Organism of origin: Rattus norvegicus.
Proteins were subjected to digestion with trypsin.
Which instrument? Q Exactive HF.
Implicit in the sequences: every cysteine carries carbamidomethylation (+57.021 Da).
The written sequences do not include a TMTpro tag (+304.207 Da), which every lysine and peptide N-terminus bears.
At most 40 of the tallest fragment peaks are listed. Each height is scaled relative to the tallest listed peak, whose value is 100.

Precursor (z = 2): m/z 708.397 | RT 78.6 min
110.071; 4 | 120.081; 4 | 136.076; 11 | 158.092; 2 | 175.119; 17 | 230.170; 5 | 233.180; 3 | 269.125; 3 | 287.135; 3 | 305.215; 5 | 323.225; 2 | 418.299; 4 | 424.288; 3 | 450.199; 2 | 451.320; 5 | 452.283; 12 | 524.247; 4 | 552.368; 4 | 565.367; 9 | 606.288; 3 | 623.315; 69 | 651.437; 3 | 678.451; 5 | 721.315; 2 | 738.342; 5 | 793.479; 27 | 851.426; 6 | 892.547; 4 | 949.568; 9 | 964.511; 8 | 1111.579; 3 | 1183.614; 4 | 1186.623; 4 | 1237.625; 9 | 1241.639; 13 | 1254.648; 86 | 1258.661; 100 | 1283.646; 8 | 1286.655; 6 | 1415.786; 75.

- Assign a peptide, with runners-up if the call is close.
  - FIIDVGYER [high, 99%]

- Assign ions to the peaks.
  120.08 imm F, 136.08 imm Y, 158.09 y1-17, 175.12 y1, 287.14 y2-17, 305.22 tag ion, 424.29 a1, 450.20 y3-17, 452.28 b1, 524.25 y4, 565.37 b2, 606.29 y5-17, 623.32 y5, 678.45 b3, 721.32 y6-17, 738.34 y6, 793.48 b4, 851.43 y7, 892.55 b5, 949.57 b6, 964.51 y8, 1415.79 precursor

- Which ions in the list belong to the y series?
  y1, y4, y5, y6, y7 and y8.